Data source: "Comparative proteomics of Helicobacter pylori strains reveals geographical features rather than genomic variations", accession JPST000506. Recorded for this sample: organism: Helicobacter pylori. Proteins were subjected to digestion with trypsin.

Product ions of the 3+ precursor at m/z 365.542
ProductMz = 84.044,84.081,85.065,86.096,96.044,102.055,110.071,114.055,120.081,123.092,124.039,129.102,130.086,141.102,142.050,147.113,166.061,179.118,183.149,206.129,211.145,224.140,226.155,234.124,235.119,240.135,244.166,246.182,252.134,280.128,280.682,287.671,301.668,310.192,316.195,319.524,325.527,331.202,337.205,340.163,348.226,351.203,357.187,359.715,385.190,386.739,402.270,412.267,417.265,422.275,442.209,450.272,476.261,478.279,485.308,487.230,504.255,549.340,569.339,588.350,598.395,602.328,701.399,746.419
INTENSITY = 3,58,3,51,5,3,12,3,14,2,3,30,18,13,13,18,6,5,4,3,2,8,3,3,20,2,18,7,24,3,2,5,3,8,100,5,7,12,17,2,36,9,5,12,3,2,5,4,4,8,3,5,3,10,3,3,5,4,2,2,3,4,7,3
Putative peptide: [Carbamidomethyl]-KGNFIPHPK (less likely) / K[Carbamidomethyl]GNFIPHPK (less likely)
Same sequence; the site is what is uncertain.
Observed mass: 1093.604 Da
Peak identities, assuming the first: imm(K-NH3) (84.081), imm(L/I) (86.096), imm(H) (110.071), imm(F) (120.081), y1-H2O (129.102), y1-NH3 (130.086), y1 (147.113), y2-H2O (226.155), y2 (244.166), y5-NH3²⁺ (287.671), b3-NH3 (340.163), b3 (357.187), a4 (476.261), y4 (478.279), b4-NH3 (487.230), b4 (504.255)